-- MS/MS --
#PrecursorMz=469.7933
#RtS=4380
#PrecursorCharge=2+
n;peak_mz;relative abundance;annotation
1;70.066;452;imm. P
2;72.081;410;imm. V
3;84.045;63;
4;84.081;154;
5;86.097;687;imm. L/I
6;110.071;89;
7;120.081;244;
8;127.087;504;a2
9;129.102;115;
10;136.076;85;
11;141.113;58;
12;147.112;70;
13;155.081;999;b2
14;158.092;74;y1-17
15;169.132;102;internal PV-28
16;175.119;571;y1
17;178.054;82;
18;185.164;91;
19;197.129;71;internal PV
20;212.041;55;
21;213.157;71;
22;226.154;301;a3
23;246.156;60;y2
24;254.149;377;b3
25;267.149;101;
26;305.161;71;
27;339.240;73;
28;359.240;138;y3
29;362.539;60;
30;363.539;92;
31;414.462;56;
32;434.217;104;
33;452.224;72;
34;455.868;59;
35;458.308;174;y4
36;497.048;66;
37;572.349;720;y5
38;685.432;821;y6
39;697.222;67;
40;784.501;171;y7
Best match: GPVINVLAR, probability 0.99
Molecular formula: C42H75N13O11
Monoisotopic mass: 937.5709 Da
Error: +1.2 ppm
Share of listed intensity explained: 77%
Bonds covered: 7 of 8
Source protein: Oligoribonuclease (NanoRNAse), 3',5'-bisphosphate nucleotidase (BATR1942_12420, A0ABM5M057)
Taxon: Bacillus atrophaeus
Measured neutral mass: 937.572 Da
Stretches of unproven order: G1-P2

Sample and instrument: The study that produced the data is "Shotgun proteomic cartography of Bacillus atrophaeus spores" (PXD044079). The biological material was derived from Bacillus atrophaeus ATCC 9372. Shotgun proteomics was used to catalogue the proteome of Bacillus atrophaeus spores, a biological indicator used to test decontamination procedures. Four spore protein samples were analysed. The sample: strain: ATCC 9372; material: spores; extract: SDS-PAGE single band, trypsin digest. Digestion was done with trypsin. Acquisition instrument: Q Exactive HF.